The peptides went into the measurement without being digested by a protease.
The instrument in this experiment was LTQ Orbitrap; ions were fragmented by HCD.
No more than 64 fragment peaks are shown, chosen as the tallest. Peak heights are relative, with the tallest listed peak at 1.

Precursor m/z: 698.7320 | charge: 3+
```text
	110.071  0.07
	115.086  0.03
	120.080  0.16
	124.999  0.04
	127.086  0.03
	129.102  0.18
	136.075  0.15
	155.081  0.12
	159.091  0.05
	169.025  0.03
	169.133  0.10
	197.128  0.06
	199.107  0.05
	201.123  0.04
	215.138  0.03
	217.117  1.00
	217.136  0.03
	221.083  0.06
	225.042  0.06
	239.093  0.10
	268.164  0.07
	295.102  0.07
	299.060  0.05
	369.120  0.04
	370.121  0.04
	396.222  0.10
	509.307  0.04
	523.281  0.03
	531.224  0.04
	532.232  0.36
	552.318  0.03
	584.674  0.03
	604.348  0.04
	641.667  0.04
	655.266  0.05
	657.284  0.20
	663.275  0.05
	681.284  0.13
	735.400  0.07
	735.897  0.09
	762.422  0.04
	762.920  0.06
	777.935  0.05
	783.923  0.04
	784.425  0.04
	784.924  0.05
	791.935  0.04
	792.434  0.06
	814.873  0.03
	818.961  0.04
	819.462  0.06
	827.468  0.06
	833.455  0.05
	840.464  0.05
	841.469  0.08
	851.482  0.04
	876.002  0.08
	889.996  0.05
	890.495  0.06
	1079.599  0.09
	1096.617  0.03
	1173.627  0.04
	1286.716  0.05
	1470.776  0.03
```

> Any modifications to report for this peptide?
The answer is no.

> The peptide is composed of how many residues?
18 amino acid residues.

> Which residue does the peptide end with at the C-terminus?
Threonine, i.e. T.

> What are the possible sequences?
PGLQIWRVEKFDLVPVPT
Match confidence: very strong, 99%

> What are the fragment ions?
ion	m/z
immonium F	120.080
a2	127.086
b2	155.081
immonium W	159.091
internal VP-CO	169.133
internal VP	197.128
y2-H2O	199.107
y2	217.117
b3	268.164
b4	396.222
b5	509.307
b10++	604.348
b12++	735.400
b12++ M+1	735.897
y13-H2O++	784.425
y13-NH3++	784.924
b13++	791.935
b13++ M+1	792.434
b14++	841.469
b7	851.482
b15++	889.996
b15++ M+1	890.495
b9	1079.599